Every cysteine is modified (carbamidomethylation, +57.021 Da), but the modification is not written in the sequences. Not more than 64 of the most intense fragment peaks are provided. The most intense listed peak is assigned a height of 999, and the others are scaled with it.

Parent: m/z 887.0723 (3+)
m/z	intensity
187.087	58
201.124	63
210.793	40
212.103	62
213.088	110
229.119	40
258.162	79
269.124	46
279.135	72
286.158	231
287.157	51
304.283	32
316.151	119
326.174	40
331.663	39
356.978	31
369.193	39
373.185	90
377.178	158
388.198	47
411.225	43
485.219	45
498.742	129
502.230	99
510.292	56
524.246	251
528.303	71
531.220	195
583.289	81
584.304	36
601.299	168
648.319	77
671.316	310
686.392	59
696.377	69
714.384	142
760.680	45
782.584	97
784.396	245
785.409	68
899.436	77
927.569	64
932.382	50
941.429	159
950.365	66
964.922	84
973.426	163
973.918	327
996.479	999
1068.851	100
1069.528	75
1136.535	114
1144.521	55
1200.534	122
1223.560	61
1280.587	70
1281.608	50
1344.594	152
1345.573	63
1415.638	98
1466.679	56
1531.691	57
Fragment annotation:
| m/z | ion |
|---|---|
| 377.178 | y3 |
| 524.246 | y4 |
| 671.316 | y5 |
| 784.396 | y6 |
| 899.436 | y7 |
| 996.479 | y8 |
| 498.742 | y8++ |
| 1200.534 | y10 |
| 1344.594 | y12 |
| 1415.638 | y13 |
| 973.426 | y18++ |
| 1280.587 | y23++ |
| 286.158 | b2 |
| 373.185 | b3 |
| 601.299 | b5 |
| 714.384 | b6 |
| 1136.535 | y10-CH4SO |
| 941.429 | y18-CH4SO++ |
| 964.922 | y18-NH3++ |
| 583.289 | b5-H2O |
| 696.377 | b6-H2O |
| 258.162 | a2 |
| 686.392 | a6 |
| 201.124 | internal SL |
| 212.103 | internal PN |
| 213.088 | internal PD |
| 229.119 | internal LD |
| 269.124 | internal PNG |
| 316.151 | internal SLD |
| 326.174 | internal DIP |
| 502.230 | internal WSLD |
| 531.220 | internal PNGFD |
Possible sequences:
1. VWSLDIPNGFDAGSGM(ox)PDIFFSDR: 90%
PTMs: oxidation on M16 | Chemical formula: C120H171N29O38S | Theoretical neutral mass: 2658.2061 Da | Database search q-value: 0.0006 | Protein match: Enhancer of mRNA-decapping protein 3 (EDC3, P39998) | Organism: Saccharomyces cerevisiae

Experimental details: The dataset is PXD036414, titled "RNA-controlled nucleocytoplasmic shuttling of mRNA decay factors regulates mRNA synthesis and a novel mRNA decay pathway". Taxonomy: Saccharomyces cerevisiae. FLAG-tagged Xrn1 interactome affinity purified from yeast, separated by SDS-PAGE, in-gel trypsin digestion, LC-MS/MS on Q Exactive. Sample conditions: treatment: anti-FLAG pull-down (bait Xrn1-FLAG); extract: SDS-PAGE in-gel tryptic digest. Enzymatic digestion was performed using trypsin. How were the spectra acquired? On Q Exactive, using HCD.